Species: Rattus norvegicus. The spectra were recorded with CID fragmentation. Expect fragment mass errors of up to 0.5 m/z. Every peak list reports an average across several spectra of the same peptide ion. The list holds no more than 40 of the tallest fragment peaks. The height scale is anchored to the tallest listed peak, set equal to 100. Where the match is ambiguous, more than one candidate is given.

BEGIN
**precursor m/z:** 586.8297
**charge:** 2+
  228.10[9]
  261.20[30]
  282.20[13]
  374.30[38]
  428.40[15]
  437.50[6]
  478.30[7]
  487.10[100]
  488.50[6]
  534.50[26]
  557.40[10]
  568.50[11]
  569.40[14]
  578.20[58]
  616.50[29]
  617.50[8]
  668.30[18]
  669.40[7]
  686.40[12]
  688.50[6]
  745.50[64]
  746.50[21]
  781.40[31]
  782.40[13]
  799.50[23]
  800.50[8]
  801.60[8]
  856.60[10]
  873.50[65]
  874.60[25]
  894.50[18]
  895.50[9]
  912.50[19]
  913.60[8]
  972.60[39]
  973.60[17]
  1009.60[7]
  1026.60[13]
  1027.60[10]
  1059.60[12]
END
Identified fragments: y2 (261.20), y3 (374.30), y5 (616.50), y6 (745.50), y7 (873.50), y7++ (437.50), y8 (972.60), y8++ (487.10), y9 (1059.60), b4 (428.40), b5 (557.40), b6 (686.40), b7 (799.50), b8 (912.50), b9 (1026.60), b3-H2O (282.20), b6-H2O (668.30), b7-H2O (781.40), b8-H2O (894.50), b9-NH3 (1009.60), precursor-H2O++ (578.20), y5 isotope (617.50), y6 isotope (746.50), b7 isotope (800.50), y7 isotope (874.60), b8 isotope (913.60), y8 isotope (973.60), b9 isotope (1027.60)
Call: LSVQEEIINK (prob. 0.99)
Chemical formula: C51H89N13O18
Backbone bonds with an ion: 9 of 9
Stretches of unproven order: none